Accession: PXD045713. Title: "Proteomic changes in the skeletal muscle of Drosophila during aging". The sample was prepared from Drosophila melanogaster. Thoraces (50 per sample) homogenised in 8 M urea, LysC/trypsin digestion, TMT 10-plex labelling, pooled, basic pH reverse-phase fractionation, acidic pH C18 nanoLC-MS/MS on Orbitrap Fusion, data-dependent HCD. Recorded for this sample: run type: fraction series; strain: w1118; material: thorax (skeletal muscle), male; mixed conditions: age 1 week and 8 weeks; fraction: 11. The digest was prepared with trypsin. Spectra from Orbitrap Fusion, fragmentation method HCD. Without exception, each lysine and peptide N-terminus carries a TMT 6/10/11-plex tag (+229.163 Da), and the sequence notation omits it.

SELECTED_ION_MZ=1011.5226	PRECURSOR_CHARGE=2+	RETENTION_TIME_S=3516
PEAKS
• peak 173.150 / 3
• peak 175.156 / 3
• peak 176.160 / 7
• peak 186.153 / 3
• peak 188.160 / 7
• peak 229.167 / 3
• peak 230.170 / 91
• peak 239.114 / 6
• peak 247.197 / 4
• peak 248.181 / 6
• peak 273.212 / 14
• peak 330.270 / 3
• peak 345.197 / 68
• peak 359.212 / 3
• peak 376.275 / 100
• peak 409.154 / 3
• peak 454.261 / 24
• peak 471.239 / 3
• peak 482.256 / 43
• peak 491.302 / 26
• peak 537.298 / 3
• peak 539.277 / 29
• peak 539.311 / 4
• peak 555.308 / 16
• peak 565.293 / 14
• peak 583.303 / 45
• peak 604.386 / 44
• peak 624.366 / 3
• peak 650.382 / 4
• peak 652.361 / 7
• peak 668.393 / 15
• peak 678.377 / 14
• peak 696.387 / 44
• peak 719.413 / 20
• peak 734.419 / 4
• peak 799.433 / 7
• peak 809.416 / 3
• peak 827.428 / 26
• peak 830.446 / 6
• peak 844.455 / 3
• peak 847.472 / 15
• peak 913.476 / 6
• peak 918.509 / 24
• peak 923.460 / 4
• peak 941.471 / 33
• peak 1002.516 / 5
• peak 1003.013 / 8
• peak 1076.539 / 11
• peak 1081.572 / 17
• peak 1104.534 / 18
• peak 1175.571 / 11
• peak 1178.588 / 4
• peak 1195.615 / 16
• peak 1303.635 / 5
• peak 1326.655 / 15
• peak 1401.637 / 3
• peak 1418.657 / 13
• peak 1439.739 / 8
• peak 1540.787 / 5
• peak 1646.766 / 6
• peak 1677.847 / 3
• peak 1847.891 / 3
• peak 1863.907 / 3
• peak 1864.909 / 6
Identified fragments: 376.275 y1; 491.302 y2; 604.386 y3; 719.413 y4; 847.472 y5; 918.509 y6; 1081.572 y7; 1195.615 y8; 1326.655 y9; 1439.739 y10; 1540.787 y11; 1677.847 y12; 345.197 b1; 482.256 b2; 583.303 b3; 696.387 b4; 827.428 b5; 941.471 b6; 471.239 b6++; 1104.534 b7; 1175.571 b8; 1303.635 b9; 1418.657 b10; 1646.766 b12; 830.446 y5-NH3; 1178.588 y8-NH3; 565.293 b3-H2O; 678.377 b4-H2O; 809.416 b5-H2O; 923.460 b6-H2O; 1401.637 b10-NH3; 454.261 a2; 555.308 a3; 668.393 a4; 799.433 a5; 913.476 a6; 1076.539 a7; 1002.516 prec-H2O++; 1003.013 prec-NH3++; 239.114 internal-HT; 409.154 internal-MNY; 230.170 intact tag
Suggested sequence: DHTLMNYAQDIDK
How sure: 99%
Modifications: only the fixed ones
Elemental formula: C82[13C]8H142N20[15N]2O28S
Calculated mass: 2021.0294 Da
Explained intensity: 87%
Measured neutral mass: 2021.031 Da
Order not fixed by the main ion series: none